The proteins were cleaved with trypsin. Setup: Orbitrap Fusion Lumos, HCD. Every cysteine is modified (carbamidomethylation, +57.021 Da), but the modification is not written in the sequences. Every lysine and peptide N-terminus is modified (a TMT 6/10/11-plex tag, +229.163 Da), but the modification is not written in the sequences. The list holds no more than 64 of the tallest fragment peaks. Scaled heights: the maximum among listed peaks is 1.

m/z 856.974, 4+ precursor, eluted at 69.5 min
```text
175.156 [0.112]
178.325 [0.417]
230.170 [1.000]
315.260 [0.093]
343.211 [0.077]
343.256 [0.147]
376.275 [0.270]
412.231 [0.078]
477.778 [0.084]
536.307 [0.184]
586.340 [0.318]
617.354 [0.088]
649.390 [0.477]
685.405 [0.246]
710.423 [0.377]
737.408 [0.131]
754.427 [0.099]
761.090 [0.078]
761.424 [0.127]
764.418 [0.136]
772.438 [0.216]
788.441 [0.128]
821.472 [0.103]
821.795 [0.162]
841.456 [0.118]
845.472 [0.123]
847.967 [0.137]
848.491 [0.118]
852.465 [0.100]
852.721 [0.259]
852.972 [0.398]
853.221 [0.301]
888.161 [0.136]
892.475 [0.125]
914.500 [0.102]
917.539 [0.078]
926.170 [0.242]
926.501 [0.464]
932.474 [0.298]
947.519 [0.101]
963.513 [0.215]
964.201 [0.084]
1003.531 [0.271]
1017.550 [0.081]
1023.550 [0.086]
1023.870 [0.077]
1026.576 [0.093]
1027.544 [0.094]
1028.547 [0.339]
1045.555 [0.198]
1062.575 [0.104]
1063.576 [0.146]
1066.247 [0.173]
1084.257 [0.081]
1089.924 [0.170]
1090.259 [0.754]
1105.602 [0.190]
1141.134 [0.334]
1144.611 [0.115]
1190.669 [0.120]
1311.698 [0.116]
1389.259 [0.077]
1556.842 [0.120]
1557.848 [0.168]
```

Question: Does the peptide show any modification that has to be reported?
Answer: No modification to report.

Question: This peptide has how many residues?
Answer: Its length is 23 residues.

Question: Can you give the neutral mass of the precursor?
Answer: Subtract 1.00728 from the m/z and multiply the result by 4: 3423.867 Da.

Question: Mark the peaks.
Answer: y1 +K = 376.275, y2 +C = 536.307, y3 +L = 649.390, y4 +D = 764.418, y5 +Q = 892.475, y6 +A = 963.513, y7 +V = 1062.575, y8(2+) +K = 710.423, y11(2+) +KCD = 1026.576, y13(2+) +GT = 1105.602, y13(3+) = 737.408, y14(2+) +A = 1141.134, y14(3+) = 761.090, y15(2+) +V = 1190.669, b1 +L = 343.256, b4 +GGE = 586.340, b5 +V = 685.405, b6 +S = 772.438, b7 +C = 932.474, b8 +L = 1045.555, b9 +V = 1144.611, b15(2+) = 1003.531, b16(3+) +K = 788.441, b17(3+) +V = 821.472, b20(3+) +AQD = 926.170, b6-H2O = 754.427, b8-H2O = 1027.544, a1 = 315.260, precursor-H2O(4+) = 852.465, precursor-NH3(4+) = 852.721, tag ion = 230.170, y14(3+) iso1 = 761.424, precursor-NH3(4+) iso1 = 852.972, precursor-NH3(4+) iso2 = 853.221, b20(3+) iso1 = 926.501

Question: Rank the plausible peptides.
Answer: LGGEVSCLVAGTKCDKVAQDLCK (secure)

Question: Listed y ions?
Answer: y1, y2, y3, y4, y5, y6, y7, y8, y11, y13, y14 and y15.

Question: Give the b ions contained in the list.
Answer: b1, b4, b5, b6, b7, b8, b9, b15, b16, b17 and b20.